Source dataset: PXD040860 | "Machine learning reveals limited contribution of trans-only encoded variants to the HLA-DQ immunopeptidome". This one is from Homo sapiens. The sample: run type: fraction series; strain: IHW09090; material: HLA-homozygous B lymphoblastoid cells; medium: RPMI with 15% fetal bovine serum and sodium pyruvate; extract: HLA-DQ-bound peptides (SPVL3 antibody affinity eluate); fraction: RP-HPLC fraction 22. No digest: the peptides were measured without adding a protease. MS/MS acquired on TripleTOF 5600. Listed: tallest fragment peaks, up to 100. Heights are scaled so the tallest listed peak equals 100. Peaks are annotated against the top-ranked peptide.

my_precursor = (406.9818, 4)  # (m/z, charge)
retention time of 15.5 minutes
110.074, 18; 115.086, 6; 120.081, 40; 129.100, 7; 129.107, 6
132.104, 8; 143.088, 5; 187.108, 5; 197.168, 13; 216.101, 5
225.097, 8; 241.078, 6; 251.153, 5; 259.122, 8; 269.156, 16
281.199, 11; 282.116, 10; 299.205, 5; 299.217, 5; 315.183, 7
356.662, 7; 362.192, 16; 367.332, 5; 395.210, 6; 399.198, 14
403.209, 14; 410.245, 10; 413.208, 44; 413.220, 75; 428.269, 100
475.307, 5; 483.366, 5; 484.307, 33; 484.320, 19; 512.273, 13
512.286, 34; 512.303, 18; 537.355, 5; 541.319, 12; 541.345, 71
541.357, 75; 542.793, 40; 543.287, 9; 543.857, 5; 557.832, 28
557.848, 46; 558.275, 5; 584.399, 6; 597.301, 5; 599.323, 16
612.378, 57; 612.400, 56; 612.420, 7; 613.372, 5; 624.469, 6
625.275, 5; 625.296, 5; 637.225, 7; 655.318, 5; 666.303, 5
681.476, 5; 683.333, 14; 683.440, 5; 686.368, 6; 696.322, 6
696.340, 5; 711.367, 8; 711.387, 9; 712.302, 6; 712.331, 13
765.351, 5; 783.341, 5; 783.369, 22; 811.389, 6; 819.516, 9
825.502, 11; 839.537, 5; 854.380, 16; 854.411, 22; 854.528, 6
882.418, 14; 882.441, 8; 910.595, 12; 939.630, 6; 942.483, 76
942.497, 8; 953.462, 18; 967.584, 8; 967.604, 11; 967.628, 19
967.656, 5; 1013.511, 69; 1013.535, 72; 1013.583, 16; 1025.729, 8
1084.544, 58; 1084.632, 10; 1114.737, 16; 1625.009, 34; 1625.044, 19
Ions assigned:
132.10	y1 +I
558.28	y5
686.37	y6 +K
942.48	y9 +GAQ
1013.51	y10 +A
1084.54	y11 +A
362.19	y11³⁺
599.32	y12²⁺ +L
315.18	b2 +KW
428.27	b3 +L
541.35	b4 +L
612.38	b5 +A
399.20	y7-NH3²⁺
110.07	immonium H
Leading candidate: KWLLAAGAQKCHSVI
Posterior probability: 99%
Other contenders: none in contention
PTMs: none
Calculated monoisotopic mass: 1623.8919 Da
Precursor mass error: +3.8 ppm
Share of listed intensity explained: 30%
Protein match: Tripeptidyl-peptidase 1 (TPP1, O14773)
Position in protein: 101-115
Protein's organism: Homo sapiens